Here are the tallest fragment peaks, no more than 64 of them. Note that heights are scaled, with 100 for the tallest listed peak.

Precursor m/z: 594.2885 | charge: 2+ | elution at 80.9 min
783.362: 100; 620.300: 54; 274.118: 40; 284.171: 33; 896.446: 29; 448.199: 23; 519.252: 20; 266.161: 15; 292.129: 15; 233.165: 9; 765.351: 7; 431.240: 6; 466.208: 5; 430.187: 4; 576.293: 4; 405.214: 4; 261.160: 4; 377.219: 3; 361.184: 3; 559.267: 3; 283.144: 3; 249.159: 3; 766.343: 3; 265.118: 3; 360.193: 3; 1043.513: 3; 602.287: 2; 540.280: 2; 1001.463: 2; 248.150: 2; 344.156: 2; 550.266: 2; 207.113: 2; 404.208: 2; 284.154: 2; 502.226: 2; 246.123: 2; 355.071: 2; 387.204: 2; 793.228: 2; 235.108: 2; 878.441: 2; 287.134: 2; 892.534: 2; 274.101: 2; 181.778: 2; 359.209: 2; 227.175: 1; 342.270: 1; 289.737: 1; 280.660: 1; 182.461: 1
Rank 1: GSFLYTASGER
Confidence in the match: 99%
PTMs: none
Molecular formula: C52H78N14O18
Calculated monoisotopic mass: 1186.5619 Da
Matched intensity: 71%
Bond coverage: 6 of 10
Observed mass: 1186.562 Da
Residues the ladder does not order: G1-S2, A7-S8, G9-R11
Annotated peaks:
783.362: 100 "y(7)+"; 620.300: 54 "y(6)+"; 274.118: 40 "b(3)-H2O+"; 284.171: 33 "unknown"; 896.446: 29 "y(8)+"; 448.199: 23 "unknown"; 519.252: 20 "y(5)+"; 266.161: 15 "unknown"; 292.129: 15 "b(3)+"; 233.165: 9 "FL-CO internal"; 765.351: 7 "y(7)-H2O+"; 431.240: 6 "unknown"; 466.208: 5 "unknown"; 430.187: 4 "unknown"; 576.293: 4 "unknown"; 405.214: 4 "b(4)+"; 261.160: 4 "FL internal"; 377.219: 3 "a(4)+"; 361.184: 3 "y(3)+"; 559.267: 3 "unknown"; 283.144: 3 "unknown"; 249.159: 3 "unknown"; 766.343: 3 "y(7)-NH3+"; 265.118: 3 "YT internal"; 360.193: 3 "unknown"; 1043.513: 3 "y(9)+"; 602.287: 2 "y(6)-H2O+"; 540.280: 2 "unknown"; 1001.463: 2 "unknown"; 248.150: 2 "unknown"; 344.156: 2 "y(3)-NH3+"; 550.266: 2 "b(5)-H2O+"; 207.113: 2 "SF-CO internal"; 404.208: 2 "unknown"; 284.154: 2 "unknown"; 502.226: 2 "y(5)-NH3+"; 246.123: 2 "unknown"; 355.071: 2 "unknown"; 387.204: 2 "b(4)-H2O+"; 793.228: 2 "unknown"; 235.108: 2 "SF internal"; 878.441: 2 "y(8)-H2O+"; 287.134: 2 "y(2)-NH3+"; 892.534: 2 "unknown"; 274.101: 2 "SGE internal"; 181.778: 2 "unknown"; 359.209: 2 "unknown"; 227.175: 1 "unknown"; 342.270: 1 "unknown"; 289.737: 1 "unknown"; 280.660: 1 "unknown"; 182.461: 1 "unknown"

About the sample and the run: Species sampled: Chlorobaculum tepidum TLS. Experimental condition: material: whole cell lysate; time: 20 hours post incubation. Digestion enzyme: trypsin. Peptides were fragmented with HCD.